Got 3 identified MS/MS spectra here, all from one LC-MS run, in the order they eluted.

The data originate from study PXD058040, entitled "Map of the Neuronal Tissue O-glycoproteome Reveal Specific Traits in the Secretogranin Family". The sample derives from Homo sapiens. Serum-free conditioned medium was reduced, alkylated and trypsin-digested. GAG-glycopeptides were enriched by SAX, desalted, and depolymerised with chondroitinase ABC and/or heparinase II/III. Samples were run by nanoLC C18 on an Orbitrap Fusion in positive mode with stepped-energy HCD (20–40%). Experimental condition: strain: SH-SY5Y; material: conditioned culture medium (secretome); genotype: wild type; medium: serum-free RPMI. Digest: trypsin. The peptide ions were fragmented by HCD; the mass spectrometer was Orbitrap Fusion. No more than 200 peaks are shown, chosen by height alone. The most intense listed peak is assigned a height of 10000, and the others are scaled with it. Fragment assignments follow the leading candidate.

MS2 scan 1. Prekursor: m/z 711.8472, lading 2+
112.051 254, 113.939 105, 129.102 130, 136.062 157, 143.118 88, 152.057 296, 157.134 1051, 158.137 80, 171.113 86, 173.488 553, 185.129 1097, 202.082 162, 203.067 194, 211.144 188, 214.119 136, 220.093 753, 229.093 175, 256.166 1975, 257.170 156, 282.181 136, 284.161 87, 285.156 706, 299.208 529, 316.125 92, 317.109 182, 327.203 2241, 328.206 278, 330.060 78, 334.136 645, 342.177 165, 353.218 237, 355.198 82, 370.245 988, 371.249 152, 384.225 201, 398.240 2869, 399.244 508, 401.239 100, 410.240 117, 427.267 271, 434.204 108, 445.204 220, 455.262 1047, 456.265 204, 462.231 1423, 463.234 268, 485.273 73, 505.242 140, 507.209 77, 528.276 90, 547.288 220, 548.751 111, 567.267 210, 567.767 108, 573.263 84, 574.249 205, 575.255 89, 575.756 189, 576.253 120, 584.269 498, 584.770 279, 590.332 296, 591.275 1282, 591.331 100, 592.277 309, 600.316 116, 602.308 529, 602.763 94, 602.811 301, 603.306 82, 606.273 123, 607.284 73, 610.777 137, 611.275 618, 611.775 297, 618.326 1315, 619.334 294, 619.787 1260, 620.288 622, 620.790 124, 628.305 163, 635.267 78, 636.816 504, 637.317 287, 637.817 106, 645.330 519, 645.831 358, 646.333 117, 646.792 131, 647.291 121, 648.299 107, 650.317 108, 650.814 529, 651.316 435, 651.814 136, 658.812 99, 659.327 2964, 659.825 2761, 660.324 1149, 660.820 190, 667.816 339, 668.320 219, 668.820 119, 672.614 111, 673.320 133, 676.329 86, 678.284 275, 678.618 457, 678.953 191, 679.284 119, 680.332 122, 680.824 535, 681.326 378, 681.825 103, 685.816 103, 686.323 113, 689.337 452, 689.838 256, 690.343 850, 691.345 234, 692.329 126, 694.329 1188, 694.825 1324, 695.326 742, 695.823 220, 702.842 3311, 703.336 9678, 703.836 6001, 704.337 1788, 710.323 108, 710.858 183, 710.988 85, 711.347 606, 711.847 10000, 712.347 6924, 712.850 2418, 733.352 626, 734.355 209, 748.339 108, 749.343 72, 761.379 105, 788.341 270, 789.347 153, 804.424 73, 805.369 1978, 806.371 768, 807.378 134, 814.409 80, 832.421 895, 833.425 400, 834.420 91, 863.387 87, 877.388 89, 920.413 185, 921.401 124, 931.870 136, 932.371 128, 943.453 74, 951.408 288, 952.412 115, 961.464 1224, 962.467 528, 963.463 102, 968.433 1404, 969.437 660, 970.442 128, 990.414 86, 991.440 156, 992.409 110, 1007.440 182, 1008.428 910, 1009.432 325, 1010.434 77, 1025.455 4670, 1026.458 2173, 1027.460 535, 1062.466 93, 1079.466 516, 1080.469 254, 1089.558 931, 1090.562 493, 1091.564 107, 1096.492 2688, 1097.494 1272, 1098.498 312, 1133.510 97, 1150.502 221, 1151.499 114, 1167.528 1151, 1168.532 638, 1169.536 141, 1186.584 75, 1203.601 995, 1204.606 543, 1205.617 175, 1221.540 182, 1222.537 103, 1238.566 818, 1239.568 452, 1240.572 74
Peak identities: a2 at 157.13, a2 isotope at 158.14, b2 at 185.13, y2-H2O at 202.08, y2-NH3 at 203.07, int AAA at 214.12, y2 at 220.09, int NN at 229.09, b3 at 256.17, b3 isotope at 257.17, a4 at 299.21, y3-H2O at 316.13, y3-NH3 at 317.11, b4 at 327.20, b4 isotope at 328.21, y3 at 334.14, a5 at 370.25, a5 isotope at 371.25, b5 at 398.24, b5 isotope at 399.24, a6 at 427.27, y4-NH3 at 445.20, b6 at 455.26, b6 isotope at 456.27, y4 at 462.23, y4 isotope at 463.23, int YDVE at 507.21, y10²⁺ at 548.75, y5-H2O at 573.26, y5-NH3 at 574.25, y5-NH3 isotope at 575.26, y11-NH3²⁺ at 575.76, y11-NH3²⁺ isotope at 576.25, y11²⁺ at 584.27, y11²⁺ isotope at 584.77, a7 at 590.33, y5 at 591.28, a7 isotope at 591.33, y5 isotope at 592.28, b7-H2O at 600.32, b12²⁺ at 602.31, b12²⁺ isotope at 602.81, y12-H2O²⁺ at 610.78, y12-NH3²⁺ at 611.28, y12-NH3²⁺ isotope at 611.78, b7 at 618.33, b7 isotope at 619.33, y12²⁺ at 619.79, y12²⁺ isotope at 620.29, y12²⁺ 2nd isotope at 620.79, b13-H2O²⁺ at 650.32, b13-NH3²⁺ at 650.81, b13-NH3²⁺ isotope at 651.32, b13-NH3²⁺ 2nd isotope at 651.81, b13²⁺ at 659.33, b13²⁺ isotope at 659.83, b13²⁺ 2nd isotope at 660.32, b13²⁺ 3rd isotope at 660.82, y13-NH3²⁺ at 667.82, y13-NH3²⁺ isotope at 668.32, y13-NH3²⁺ 2nd isotope at 668.82, y6-NH3 at 673.32, y13²⁺ at 676.33, y6 at 690.34, y6 isotope at 691.35, precursor-H2O²⁺ at 702.84, precursor-NH3²⁺ at 703.34, precursor-NH3²⁺ isotope at 703.84, precursor-NH3²⁺ 2nd isotope at 704.34, precursor²⁺ at 711.85, precursor²⁺ isotope at 712.35, precursor²⁺ 2nd isotope at 712.85, b8 at 733.35, b8 isotope at 734.36, y7-NH3 at 788.34, y7-NH3 isotope at 789.35, a9 at 804.42, y7 at 805.37, y7 isotope at 806.37, y7 2nd isotope at 807.38, b9-H2O at 814.41, b9 at 832.42, b9 isotope at 833.43, b9 2nd isotope at 834.42, b10-H2O at 943.45, y8-NH3 at 951.41, y8-NH3 isotope at 952.41, b10 at 961.46, b10 isotope at 962.47, b10 2nd isotope at 963.46, y8 at 968.43, y8 isotope at 969.44, y8 2nd isotope at 970.44, y9-H2O at 1007.44, y9-NH3 at 1008.43, y9-NH3 isotope at 1009.43, y9-NH3 2nd isotope at 1010.43, y9 at 1025.46, y9 isotope at 1026.46, y9 2nd isotope at 1027.46, y10-NH3 at 1079.47, y10-NH3 isotope at 1080.47, b11 at 1089.56, b11 isotope at 1090.56, b11 2nd isotope at 1091.56, y10 at 1096.49, y10 isotope at 1097.49, y10 2nd isotope at 1098.50, y11-NH3 at 1150.50, y11-NH3 isotope at 1151.50, y11 at 1167.53, y11 isotope at 1168.53, y11 2nd isotope at 1169.54, b12-NH3 at 1186.58, b12 at 1203.60, b12 isotope at 1204.61, b12 2nd isotope at 1205.62, y12-NH3 at 1221.54, y12-NH3 isotope at 1222.54, y12 at 1238.57, y12 isotope at 1239.57, y12 2nd isotope at 1240.57
Best candidate: ALAAAGYDVEKNNS
Confidence in the match: 0.99
Modified residues: none | Formula: C60H95N17O23 | Matched intensity: 86% | Backbone bonds with an ion: 13 of 13 | Residues whose order the peaks leave open: none

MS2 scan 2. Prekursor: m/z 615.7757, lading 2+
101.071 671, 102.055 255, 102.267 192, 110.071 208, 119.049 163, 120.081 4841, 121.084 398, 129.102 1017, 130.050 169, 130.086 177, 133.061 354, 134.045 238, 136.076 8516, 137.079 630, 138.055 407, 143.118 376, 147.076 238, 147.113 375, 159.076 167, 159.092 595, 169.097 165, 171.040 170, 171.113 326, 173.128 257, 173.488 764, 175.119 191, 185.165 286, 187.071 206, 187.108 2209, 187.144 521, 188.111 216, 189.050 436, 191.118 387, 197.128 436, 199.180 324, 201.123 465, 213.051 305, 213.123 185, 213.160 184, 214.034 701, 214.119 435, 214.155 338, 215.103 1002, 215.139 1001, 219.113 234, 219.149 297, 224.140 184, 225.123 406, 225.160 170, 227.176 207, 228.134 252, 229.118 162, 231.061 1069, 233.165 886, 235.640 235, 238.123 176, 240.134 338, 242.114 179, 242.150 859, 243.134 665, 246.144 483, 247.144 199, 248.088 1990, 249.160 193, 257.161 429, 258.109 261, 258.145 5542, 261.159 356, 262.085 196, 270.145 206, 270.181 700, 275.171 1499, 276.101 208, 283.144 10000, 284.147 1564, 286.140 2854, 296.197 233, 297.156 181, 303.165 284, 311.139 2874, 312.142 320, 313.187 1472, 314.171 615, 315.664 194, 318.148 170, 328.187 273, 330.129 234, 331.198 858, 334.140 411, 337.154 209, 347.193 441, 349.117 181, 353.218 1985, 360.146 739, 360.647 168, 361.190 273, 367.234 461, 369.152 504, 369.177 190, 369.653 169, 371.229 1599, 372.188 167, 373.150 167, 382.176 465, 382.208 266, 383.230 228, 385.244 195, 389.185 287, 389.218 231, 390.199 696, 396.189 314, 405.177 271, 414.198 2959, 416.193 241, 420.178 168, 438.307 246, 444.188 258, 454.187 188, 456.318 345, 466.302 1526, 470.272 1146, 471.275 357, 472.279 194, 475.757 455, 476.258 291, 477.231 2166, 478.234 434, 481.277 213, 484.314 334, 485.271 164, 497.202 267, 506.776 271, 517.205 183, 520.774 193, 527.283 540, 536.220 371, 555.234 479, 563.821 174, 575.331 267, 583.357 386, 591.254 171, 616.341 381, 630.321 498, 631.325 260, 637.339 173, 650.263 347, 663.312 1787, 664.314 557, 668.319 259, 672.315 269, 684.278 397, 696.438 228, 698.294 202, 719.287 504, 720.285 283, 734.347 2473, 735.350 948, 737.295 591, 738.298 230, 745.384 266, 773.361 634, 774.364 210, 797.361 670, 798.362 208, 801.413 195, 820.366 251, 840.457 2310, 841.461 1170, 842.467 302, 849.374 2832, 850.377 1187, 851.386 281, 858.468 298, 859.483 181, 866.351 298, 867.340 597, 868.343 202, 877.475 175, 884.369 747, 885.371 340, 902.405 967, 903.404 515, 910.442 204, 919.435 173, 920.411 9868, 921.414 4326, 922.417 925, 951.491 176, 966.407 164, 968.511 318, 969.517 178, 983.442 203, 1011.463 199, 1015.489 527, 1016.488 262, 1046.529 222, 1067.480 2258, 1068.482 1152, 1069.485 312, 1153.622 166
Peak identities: imm. Q at 101.07, imm. F at 120.08, imm. F isotope at 121.08, y1-H2O at 129.10, y1-NH3 at 130.09, imm. Y at 136.08, imm. Y isotope at 137.08, y1 at 147.11, int AD-CO at 159.08, imm. W at 159.09, int AD at 187.07, int FA-CO at 191.12, int FA at 219.11, y2-H2O at 257.16, int ADA at 258.11, y2-NH3 at 258.15, y2 at 275.17, a2 at 283.14, a2 isotope at 284.15, b2 at 311.14, b2 isotope at 312.14, int FAD at 334.14, y3-H2O at 372.19, int DAW at 373.15, b3 at 382.18, y3 at 390.20, int FADA at 405.18, int ADAW at 444.19, y4 at 477.23, y4 isotope at 478.23, b4 at 497.20, int WSDQ at 517.21, y5 at 663.31, y5 isotope at 664.31, y6 at 734.35, y6 isotope at 735.35, y7 at 849.37, y7 isotope at 850.38, y7 2nd isotope at 851.39, y8-H2O at 902.41, y8-H2O isotope at 903.40, y8 at 920.41, y8 isotope at 921.41, y8 2nd isotope at 922.42, y9 at 1067.48, y9 isotope at 1068.48, y9 2nd isotope at 1069.49
Best candidate: YFADAWSDQK
Confidence in the match: 0.99
Modified residues: none | Formula: C57H75N13O18 | Matched intensity: 53% | Backbone bonds with an ion: 9 of 9 | Residues whose order the peaks leave open: none

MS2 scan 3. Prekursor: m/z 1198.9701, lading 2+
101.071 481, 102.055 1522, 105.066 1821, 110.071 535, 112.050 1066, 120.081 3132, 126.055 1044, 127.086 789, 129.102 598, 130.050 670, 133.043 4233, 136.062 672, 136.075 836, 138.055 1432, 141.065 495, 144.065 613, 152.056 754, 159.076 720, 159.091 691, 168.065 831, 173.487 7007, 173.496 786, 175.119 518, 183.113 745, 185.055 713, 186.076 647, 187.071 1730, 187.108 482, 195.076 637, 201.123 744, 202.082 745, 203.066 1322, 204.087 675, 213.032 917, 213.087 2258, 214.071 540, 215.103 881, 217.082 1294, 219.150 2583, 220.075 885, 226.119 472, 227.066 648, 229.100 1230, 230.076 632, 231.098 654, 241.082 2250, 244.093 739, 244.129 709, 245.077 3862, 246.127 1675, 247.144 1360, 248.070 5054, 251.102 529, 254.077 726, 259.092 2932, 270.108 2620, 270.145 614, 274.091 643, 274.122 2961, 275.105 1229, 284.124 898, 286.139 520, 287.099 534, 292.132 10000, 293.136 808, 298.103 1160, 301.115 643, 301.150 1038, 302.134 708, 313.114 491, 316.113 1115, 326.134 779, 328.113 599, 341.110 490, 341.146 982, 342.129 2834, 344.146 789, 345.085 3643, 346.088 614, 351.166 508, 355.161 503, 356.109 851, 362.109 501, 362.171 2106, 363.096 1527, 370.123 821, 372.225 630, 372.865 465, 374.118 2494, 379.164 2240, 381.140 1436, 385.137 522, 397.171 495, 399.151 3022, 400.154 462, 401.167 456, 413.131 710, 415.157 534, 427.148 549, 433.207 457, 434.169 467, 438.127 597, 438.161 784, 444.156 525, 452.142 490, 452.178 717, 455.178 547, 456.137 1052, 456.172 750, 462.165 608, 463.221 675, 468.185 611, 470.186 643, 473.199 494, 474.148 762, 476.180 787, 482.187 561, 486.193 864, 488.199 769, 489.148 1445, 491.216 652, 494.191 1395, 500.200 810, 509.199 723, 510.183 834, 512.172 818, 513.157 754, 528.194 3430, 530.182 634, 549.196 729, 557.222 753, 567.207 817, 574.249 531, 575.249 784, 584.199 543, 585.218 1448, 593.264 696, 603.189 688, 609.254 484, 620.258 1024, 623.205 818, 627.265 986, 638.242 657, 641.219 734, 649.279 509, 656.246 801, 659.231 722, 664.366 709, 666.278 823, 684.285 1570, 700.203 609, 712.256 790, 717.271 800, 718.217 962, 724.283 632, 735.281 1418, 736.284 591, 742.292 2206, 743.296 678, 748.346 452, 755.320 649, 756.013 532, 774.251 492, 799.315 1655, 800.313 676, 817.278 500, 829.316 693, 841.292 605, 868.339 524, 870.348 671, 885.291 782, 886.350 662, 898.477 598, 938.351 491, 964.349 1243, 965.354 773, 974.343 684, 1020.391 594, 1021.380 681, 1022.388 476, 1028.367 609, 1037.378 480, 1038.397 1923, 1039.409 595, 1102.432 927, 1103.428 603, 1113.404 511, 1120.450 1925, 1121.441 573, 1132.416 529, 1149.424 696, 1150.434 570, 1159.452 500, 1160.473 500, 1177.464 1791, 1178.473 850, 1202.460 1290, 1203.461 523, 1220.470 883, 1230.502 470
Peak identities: imm. Q at 101.07, imm. E at 102.06, imm. F at 120.08, imm. C(cam) at 133.04, a2 at 219.15, int AGP at 226.12, int DGG at 230.08, b2 at 247.14, int GPD at 270.11, y2-H2O at 274.12, int VDS-H2O at 284.12, int GEV at 286.14, int GGDG at 287.10, y2 at 292.13, y2 isotope at 293.14, int EGE-H2O at 298.10, int DGQ at 301.12, int VDS at 302.13, int EGE at 316.11, int VDE-H2O at 326.13, int AGPD at 341.15, int PDE at 342.13, int VDE at 344.15, int DSC(cam)-H2O at 345.09, int DSC(cam)-H2O isotope at 346.09, int DEE-H2O at 356.11, b3 at 362.17, int DSC(cam) at 363.10, int DEE at 374.12, y3 at 379.16, int GPDE at 399.15, int GPDE isotope at 400.15, int GEVD at 401.17, int VDSC(cam) at 462.17, a4 at 463.22, b4-H2O at 473.20, y4-H2O at 476.18, int DEED at 489.15, b4 at 491.22, y4 at 494.19, int PDEGE at 528.19, y5-H2O at 575.25, y5 at 593.26, b5 at 620.26, int PDEGEV at 627.27, b6-H2O at 717.27, b6 at 735.28, b6 isotope at 736.28, b9 at 964.35, b9 isotope at 965.35, b10 at 1021.38, b10 isotope at 1022.39, y10-H2O at 1102.43, y10-H2O isotope at 1103.43, y10 at 1120.45, a11 at 1121.44, b11-NH3 at 1132.42, b11 at 1149.42, b11 isotope at 1150.43, y11-H2O at 1159.45, y11 at 1177.46, y11 isotope at 1178.47, b12-H2O at 1202.46, b12-H2O isotope at 1203.46, b12 at 1220.47, y12-H2O at 1230.50
Best candidate: FVDEEDGGDGQAGPDEGEVDSC(cam)L
Confidence in the match: 0.90
Modified residues: carbamidomethylation on C22 | Formula: C96H141N25O45S | Matched intensity: 43% | Backbone bonds with an ion: 14 of 22 | Residues whose order the peaks leave open: F1-V2, G7-D9, P14-E18, C22-L23